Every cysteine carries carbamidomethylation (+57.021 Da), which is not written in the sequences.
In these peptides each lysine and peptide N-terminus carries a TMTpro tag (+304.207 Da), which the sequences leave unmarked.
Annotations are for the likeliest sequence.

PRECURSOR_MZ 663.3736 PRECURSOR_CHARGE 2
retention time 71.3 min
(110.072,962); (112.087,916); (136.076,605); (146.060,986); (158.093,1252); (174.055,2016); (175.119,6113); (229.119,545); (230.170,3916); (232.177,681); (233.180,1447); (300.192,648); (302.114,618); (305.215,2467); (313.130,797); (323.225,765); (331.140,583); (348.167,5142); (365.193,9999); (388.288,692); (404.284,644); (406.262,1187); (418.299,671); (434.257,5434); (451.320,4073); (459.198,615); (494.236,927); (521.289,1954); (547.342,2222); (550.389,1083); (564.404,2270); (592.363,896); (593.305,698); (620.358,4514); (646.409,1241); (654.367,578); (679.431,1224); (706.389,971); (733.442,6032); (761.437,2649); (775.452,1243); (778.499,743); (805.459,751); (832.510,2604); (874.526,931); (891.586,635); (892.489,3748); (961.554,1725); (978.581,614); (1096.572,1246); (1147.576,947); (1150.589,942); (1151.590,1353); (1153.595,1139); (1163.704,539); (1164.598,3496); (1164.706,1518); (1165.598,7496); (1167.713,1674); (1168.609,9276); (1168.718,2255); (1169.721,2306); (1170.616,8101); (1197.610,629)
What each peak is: 175.119 y1; 365.193 y2; 494.236 y3; 593.305 y4; 706.389 y5; 805.459 y6; 892.489 y7; 434.257 b1; 521.289 b2; 620.358 b3; 733.442 b4; 832.510 b5; 961.554 b6; 158.093 y1-NH3; 348.167 y2-NH3; 406.262 a1; 592.363 a3; 654.367 precursor-H2O^2; 300.192 SVL internal; 112.087 immonium R-NH3; 305.215 whole tag
Shortlist: {"ESVLVEW[+3.9949]R": "highly likely"}
Molecular formula: C53[13C]7H97N13[15N]2O18
Precursor error: +1.1 ppm
Intensity explained: 43%
Cleavages seen: 7 of 7
Species: Homo sapiens
Neutral mass: 1324.733 Da

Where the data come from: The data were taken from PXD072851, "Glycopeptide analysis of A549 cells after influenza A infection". Recorded for this sample: organism: Homo sapiens; influenza A virus; strain: A549; material: cells; fraction: F14. Digested with trypsin. Fragmented by HCD.